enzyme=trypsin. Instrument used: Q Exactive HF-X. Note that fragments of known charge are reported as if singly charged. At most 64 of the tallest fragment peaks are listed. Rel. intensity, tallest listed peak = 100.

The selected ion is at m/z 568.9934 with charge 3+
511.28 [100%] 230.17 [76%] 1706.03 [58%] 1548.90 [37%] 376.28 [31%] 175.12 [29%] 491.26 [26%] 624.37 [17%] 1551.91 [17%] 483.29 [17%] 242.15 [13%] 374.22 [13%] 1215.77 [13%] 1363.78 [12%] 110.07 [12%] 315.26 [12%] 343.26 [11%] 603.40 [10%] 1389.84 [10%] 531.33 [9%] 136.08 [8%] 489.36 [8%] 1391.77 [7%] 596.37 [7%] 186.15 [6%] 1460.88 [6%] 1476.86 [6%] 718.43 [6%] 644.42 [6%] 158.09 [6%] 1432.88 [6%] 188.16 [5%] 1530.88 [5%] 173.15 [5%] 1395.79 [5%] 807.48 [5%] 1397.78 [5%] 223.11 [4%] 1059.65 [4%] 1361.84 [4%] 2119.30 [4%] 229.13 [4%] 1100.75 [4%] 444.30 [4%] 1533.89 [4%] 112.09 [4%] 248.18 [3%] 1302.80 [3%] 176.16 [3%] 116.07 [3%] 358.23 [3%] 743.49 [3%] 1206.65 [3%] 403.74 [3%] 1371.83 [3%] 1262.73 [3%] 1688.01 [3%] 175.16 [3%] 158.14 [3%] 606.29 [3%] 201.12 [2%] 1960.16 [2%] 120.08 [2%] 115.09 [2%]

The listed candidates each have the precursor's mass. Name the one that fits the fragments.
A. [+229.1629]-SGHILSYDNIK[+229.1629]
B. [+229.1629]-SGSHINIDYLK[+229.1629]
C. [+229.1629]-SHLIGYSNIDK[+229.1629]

A fits best. Matched fragment ions of the b and y series: 7 for A, 3 for B and 2 for C.

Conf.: 0.99
Assignments:
- 110.07: imm(H)
- 136.08: imm(Y)
- 230.17: intact tag
- 374.22: b(2)
- 376.28: y(1)
- 403.74: b(6)-H2O++
- 483.29: a(3)
- 489.36: y(2)
- 511.28: b(3)
- 596.37: a(4)
- 603.40: y(3)
- 624.37: b(4)
- 718.43: y(4)